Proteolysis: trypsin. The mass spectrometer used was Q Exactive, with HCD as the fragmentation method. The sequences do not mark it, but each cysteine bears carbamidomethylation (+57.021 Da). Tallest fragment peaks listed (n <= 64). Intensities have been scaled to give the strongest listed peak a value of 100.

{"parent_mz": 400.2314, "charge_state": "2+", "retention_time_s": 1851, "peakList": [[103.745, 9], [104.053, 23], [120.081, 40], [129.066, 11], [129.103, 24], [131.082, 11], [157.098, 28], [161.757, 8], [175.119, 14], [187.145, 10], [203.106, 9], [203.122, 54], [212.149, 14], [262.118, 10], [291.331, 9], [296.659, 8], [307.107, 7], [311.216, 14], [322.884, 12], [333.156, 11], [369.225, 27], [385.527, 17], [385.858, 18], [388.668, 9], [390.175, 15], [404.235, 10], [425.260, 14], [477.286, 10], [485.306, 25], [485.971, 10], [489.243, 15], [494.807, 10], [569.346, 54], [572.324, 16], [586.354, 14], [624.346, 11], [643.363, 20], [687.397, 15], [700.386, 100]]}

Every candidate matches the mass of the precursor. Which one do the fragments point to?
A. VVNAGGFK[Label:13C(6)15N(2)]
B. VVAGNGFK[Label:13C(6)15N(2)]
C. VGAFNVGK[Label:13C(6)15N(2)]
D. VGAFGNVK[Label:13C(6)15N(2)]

Candidate C. The matched b and y ions number 1 for A, 1 for B, 8 for C and 5 for D.

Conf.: 99%
Identified fragments: 120.081 = Imm-F; 129.103 = a2; 157.098 = b2; 212.149 = y2; 311.216 = y3; 333.156 = internal AFN; 390.175 = internal GAFN; 425.260 = y4; 489.243 = b5; 572.324 = y5; 643.363 = y6; 700.386 = y7